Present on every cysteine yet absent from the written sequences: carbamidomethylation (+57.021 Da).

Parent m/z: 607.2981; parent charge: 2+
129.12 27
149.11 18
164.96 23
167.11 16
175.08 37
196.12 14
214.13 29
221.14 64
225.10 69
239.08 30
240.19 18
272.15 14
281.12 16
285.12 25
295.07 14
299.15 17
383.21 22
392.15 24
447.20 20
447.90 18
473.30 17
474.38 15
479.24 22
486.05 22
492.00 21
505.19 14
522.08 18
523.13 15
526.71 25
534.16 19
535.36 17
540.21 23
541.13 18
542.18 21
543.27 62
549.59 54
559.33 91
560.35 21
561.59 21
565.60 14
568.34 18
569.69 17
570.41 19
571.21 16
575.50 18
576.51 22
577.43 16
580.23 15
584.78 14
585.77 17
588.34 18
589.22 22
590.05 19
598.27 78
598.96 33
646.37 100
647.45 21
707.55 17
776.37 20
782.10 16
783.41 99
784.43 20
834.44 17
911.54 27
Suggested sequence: GSSAQHSPSSLR
Posterior probability: 99%
Elemental formula: C48H80N18O19; Precursor mass error: -2.5 ppm; Share of listed intensity explained: 34%; Cleavages seen: 6 of 11; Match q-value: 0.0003; Protein match: Endonuclease/exonuclease/phosphatase family domain-containing protein 1 (EEPD1, Q7L9B9); Residues: 104-115; Species: Homo sapiens; Measured neutral mass: 1212.582 Da; Stretches of unproven order: G1-S3, P8-L11
Fragment assignments:
ion	m/z
y1	175.08
b3-18	214.13
b4-18	285.12
y9(2+)	492.00
y5	559.33
y5 isotope	560.35
b6	568.34
precursor-18(2+)	598.27
y6	646.37
y6 isotope	647.45
y7	783.41
y7 isotope	784.43
y8	911.54

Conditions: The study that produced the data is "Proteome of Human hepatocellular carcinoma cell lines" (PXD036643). In terms of species, the sample is from Homo sapiens. Sample details: run type: fraction series; strain: HCCLM3; material: cultured cells; health: hepatocellular carcinoma; medium: DMEM with 10% fetal bovine serum; extract: whole-cell lysate tryptic peptides, high-pH reversed-phase fractionated; fraction: 2. Digest: trypsin. Fragmentation by HCD; spectra measured on Q Exactive HF. MS2 resolution: low (0.5 m/z tolerance).